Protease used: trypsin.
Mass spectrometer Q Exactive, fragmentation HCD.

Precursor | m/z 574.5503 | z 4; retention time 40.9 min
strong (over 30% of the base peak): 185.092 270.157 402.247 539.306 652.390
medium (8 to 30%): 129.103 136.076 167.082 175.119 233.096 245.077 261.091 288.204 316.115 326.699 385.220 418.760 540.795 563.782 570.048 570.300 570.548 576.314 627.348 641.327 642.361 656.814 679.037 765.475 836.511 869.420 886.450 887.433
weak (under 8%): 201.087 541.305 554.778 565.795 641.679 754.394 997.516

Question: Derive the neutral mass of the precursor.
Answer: From (m/z − 1.00728) × 4 we get 2294.172 Da.

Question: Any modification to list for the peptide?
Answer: Yes. To be listed: deamidation on N7.

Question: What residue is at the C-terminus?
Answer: Arginine (R)

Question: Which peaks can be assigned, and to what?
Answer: 175.119 y1 +R, 288.204 y2 +L, 402.247 y3 +N, 539.306 y4 +H, 270.157 y4 2+, 652.390 y5 +L, 326.699 y5 2+, 765.475 y6 +L, 836.511 y7 +A, 418.760 y7 2+, 540.795 y9 2+ +DE, 576.314 y10 2+ +A, 679.037 y17 3+, 261.091 b2 +EM, 887.433 b7, 385.220 y3-NH3, 754.394 b6-H2O, 869.420 b7-H2O, 997.516 b8-H2O, 563.782 b9-H2O 2+, 656.814 b11-H2O 2+, 233.096 a2, 570.048 p-H2O 4+, 570.300 p-NH3 4+, 201.087 int EA, 245.077 int DE, 316.115 int EAD, 570.548 p-NH3 4+ M+1

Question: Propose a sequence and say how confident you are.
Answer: EMLERLN[+0.9840]KEADEALLHNLR
Estimated confidence: 0.90

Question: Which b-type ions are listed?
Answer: b2 and b7.

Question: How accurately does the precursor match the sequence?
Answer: By calculation the m/z is 574.5495, which means an error of +1.4 ppm.